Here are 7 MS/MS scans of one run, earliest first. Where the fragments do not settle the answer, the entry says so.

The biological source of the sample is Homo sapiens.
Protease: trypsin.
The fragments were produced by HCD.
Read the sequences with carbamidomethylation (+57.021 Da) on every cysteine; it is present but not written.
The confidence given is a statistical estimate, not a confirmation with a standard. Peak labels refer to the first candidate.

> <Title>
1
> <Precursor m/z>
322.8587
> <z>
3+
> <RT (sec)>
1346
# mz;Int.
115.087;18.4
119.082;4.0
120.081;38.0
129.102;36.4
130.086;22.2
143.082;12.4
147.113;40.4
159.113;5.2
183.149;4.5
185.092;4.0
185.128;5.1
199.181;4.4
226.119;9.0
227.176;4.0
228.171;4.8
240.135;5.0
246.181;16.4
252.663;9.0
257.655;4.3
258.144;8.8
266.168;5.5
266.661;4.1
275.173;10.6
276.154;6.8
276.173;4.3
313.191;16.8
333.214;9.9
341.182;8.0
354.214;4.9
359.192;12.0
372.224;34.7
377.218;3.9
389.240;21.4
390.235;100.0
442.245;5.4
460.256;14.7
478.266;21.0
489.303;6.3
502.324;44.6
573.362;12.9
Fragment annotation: 120.08 is F immonium | 129.10 is y(1)-H2O | 130.09 is y(1)-NH3 | 147.11 is y(1) | 228.17 is y(2)-H2O | 240.14 is internal-TVG-H2O | 246.18 is y(2) | 258.14 is internal-TVG | 276.17 is b(2) | 333.21 is y(3) | 359.19 is internal-TTVG | 372.22 is y(4)-H2O | 377.22 is b(3) | 390.24 is y(4) | 460.26 is b(4)-H2O | 478.27 is b(4) | 489.30 is y(5)
ID: FKTTVGSVK (99%)
Mods: none
Formula: C44H75N11O13
Precursor mass error: -0.3 ppm
Species: Homo sapiens
Stretches of unproven order: F1-K2

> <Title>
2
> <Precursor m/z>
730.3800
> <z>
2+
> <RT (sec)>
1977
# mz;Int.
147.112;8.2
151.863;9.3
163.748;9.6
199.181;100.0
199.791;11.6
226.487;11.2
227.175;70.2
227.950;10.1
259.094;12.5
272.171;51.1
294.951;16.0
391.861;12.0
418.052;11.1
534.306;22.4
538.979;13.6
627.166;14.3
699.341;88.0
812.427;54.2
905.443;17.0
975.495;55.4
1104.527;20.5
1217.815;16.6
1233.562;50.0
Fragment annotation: 147.11 is y(1) | 199.18 is a(2) | 227.18 is b(2) | 699.34 is y(6) | 812.43 is y(7) | 975.50 is y(8) | 1104.53 is y(9)
ID: ILQEYITQEGHK picked at isotope +1 (60%); ILQ[Deamidated]EYITQEGHK (30%)
A deamidated peptide is hard to tell from a heavier isotope of the unmodified one.
Species: Homo sapiens

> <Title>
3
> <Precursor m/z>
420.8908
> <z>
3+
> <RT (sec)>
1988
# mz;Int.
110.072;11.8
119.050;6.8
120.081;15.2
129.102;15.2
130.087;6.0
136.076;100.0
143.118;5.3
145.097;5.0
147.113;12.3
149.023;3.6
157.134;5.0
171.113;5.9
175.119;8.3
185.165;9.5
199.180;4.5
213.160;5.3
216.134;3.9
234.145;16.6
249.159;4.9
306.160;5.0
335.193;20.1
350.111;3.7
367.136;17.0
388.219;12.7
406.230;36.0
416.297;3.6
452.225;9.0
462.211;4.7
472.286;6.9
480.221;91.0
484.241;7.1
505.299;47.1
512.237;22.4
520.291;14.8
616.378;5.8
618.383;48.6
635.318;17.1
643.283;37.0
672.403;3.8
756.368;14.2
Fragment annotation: 110.07 is H immonium | 129.10 is y(1)-H2O | 130.09 is y(1)-NH3 | 136.08 is Y immonium | 143.12 is internal-VA-CO | 147.11 is y(1) | 171.11 is internal-VA | 185.17 is internal-LV-CO | 213.16 is internal-LV | 216.13 is y(2)-H2O | 234.15 is y(2) | 335.19 is y(3) | 350.11 is b(3)-NH3 | 367.14 is b(3) | 388.22 is y(4)-H2O | 406.23 is y(4) | 452.23 is a(4) | 462.21 is b(4)-H2O | 480.22 is b(4) | 505.30 is y(5) | 618.38 is y(6) | 643.28 is b(5) | 756.37 is b(6)
ID: HN[Deamidated]NLYLVATSK (55%); HNN[Deamidated]LYLVATSK (45%)
The peaks do not settle the modification site.
Species: Homo sapiens

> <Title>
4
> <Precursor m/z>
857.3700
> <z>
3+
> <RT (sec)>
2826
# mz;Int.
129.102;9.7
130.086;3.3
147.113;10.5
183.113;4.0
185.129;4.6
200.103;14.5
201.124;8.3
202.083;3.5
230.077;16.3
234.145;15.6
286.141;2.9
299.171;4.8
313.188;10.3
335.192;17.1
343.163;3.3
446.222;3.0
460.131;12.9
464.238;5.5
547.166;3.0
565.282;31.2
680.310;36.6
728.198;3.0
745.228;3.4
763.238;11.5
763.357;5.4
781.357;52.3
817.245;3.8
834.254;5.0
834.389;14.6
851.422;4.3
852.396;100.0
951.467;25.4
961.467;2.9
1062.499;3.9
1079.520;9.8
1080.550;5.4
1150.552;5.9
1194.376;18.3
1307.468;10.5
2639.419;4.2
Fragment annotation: 129.10 is y(1)-H2O | 130.09 is y(1)-NH3 | 147.11 is y(1) | 185.13 is internal-LA | 200.10 is internal-AQ | 202.08 is a(2) | 230.08 is b(2) | 234.15 is y(2) | 299.17 is internal-AQV | 313.19 is internal-LAQ | 335.19 is y(3) | 343.16 is internal-NDI | 446.22 is y(4)-H2O | 460.13 is b(4) | 464.24 is y(4) | 547.17 is b(5) | 565.28 is y(5) | 680.31 is y(6) | 745.23 is b(7)-H2O | 763.24 is b(7) | 781.36 is y(7) | 817.25 is b(8)-NH3 | 834.39 is y(8)-H2O | 852.40 is y(8) | 951.47 is y(9) | 1062.50 is y(10)-NH3 | 1079.52 is y(10) | 1150.55 is y(11) | 1194.38 is b(11) | 1307.47 is b(12)
ID: NDDDSSEAMNDILAQVATN[Deamidated]TETSK (99%)
Mods: deamidation on N19
Formula: C101H164N28O48S
Precursor mass error: -3.6 ppm
Species: Homo sapiens
Stretches of unproven order: N1-D2, S6-E7, A8-D11

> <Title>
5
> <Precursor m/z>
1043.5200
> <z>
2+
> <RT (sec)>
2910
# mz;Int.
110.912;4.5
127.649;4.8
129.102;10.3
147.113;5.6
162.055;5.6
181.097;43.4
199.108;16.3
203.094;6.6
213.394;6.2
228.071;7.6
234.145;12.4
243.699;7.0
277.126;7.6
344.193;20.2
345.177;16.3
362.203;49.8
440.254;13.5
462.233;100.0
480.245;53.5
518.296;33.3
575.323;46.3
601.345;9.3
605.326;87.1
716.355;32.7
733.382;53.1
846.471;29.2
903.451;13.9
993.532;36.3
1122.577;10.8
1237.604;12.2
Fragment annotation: 129.10 is y(1)-H2O | 147.11 is y(1) | 181.10 is internal-PT-H2O | 199.11 is internal-PT | 234.15 is y(2) | 344.19 is y(3)-H2O | 345.18 is y(3)-NH3 | 362.20 is y(3) | 462.23 is b(5)-H2O | 480.25 is b(5) | 518.30 is y(5) | 575.32 is b(6)-H2O | 605.33 is y(6) | 716.36 is y(7)-NH3 | 733.38 is y(7) | 846.47 is y(8) | 993.53 is y(9) | 1122.58 is y(10) | 1237.60 is y(11)
ID: [Gln->pyro-Glu]-QGLPTLQQDEFLQSGVQSK (90%)
Mods: cyclisation to pyroglutamate on the N-terminus
Formula: C91H144N24O32
Precursor mass error: -5.9 ppm
Species: Homo sapiens
Stretches of unproven order: Q1-T5, L6-Q8, G15-V16

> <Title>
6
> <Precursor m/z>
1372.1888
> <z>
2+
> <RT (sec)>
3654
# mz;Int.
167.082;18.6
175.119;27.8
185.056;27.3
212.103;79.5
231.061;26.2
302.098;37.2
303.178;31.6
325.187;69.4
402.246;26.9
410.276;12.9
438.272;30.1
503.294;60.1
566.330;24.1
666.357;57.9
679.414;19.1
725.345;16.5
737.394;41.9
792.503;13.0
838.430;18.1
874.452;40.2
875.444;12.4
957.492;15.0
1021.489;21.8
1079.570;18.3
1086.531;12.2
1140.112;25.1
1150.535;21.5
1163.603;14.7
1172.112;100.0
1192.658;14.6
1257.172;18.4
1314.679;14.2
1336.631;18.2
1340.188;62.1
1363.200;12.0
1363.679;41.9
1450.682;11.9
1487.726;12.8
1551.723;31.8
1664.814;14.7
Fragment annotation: 175.12 is y(1) | 212.10 is internal-PN | 231.06 is b(2) | 302.10 is b(3) | 303.18 is y(2) | 325.19 is internal-PNL | 402.25 is y(3) | 438.27 is internal-PNLI | 503.29 is y(4) | 566.33 is internal-PNLIQ | 666.36 is y(5) | 679.41 is internal-PNLIQL | 725.35 is b(7) | 737.39 is y(6) | 838.43 is b(8) | 874.45 is y(7) | 957.49 is y(8)-CH4SO | 1021.49 is y(8) | 1079.57 is b(10) | 1086.53 is y(9)-CH4SO | 1140.11 is y(20)-CH4SO^2 | 1150.54 is y(9) | 1163.60 is y(20)-NH3^2 | 1172.11 is y(20)^2 | 1192.66 is b(11) | 1257.17 is y(22)^2 | 1314.68 is y(23)^2 | 1336.63 is y(11) | 1340.19 is p-CH4SO^2 | 1363.68 is p-NH3^2 | 1450.68 is y(12) | 1487.73 is y(13)-CH4SO | 1551.72 is y(13) | 1664.81 is y(14)
ID: DDAVPNLIQLITNSVEM[Oxidation]HAYTVQR (99%)
Mods: oxidation on M17
Formula: C118H191N33O40S
Precursor mass error: -0.6 ppm
Species: Homo sapiens
Stretches of unproven order: P5-L7, Q9-L10, S14-V15

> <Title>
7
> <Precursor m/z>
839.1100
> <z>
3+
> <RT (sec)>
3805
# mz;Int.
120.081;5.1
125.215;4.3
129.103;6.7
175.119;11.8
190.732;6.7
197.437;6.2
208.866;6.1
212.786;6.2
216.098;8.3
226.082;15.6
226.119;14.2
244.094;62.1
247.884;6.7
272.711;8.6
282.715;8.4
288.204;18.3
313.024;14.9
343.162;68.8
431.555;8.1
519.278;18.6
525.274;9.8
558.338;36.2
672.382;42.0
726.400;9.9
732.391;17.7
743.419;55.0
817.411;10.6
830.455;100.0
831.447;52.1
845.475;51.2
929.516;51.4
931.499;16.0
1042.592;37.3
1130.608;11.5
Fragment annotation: 120.08 is F immonium | 175.12 is y(1) | 216.10 is a(2) | 226.08 is b(2)-H2O | 244.09 is b(2) | 288.20 is y(2) | 343.16 is b(3) | 558.34 is y(5) | 672.38 is y(6) | 743.42 is y(7) | 817.41 is b(7) | 830.46 is y(8) | 929.52 is y(9) | 1042.59 is y(10)
ID: NEVFLDVIESVN[Deamidated]LLVSANGNVLR (65%); NEVFLDVIESVNLLVSANGNVLR picked at isotope +1 (20%)
A deamidated peptide is hard to tell from a heavier isotope of the unmodified one.
Species: Homo sapiens